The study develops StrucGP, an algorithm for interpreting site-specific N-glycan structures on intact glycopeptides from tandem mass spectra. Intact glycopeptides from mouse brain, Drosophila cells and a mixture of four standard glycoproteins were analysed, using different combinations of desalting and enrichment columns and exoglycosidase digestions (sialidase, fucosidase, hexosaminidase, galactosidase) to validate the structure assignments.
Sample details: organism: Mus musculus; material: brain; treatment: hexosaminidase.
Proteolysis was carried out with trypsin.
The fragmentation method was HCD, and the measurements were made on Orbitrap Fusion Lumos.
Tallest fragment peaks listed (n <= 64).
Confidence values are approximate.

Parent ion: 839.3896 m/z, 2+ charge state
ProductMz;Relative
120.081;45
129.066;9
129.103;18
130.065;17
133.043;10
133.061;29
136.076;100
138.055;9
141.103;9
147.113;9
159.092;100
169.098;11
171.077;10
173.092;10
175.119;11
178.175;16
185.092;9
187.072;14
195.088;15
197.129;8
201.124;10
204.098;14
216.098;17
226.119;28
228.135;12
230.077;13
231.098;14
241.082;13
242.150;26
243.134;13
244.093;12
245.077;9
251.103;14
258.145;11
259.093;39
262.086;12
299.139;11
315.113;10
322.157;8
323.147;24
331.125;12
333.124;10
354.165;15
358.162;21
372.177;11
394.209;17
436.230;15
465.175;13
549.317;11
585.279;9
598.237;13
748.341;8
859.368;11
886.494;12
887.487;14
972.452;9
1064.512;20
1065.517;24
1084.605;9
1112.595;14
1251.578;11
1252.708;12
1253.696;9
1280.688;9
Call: EEIEDVSGILQC[Carbamidomethyl]TAN
Est. probability: 99%
Modifications: carbamidomethylation on C12
Precursor error: +5.0 ppm
Bond coverage: 7 of 14
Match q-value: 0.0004
Measured neutral mass: 1676.765 Da
Annotated peaks:
* 133.061 = y1+
* 204.098 = y2+
* 465.175 = y4+
* 259.093 = b2+
* 372.177 = b3+
* 859.368 = b8+
* 972.452 = b9+
* 187.072 = y2-NH3+
* 241.082 = b2-H2O+
* 354.165 = b3-H2O+
* 598.237 = b5-H2O+
* 231.098 = a2+
* 133.043 = Imm-C(cam)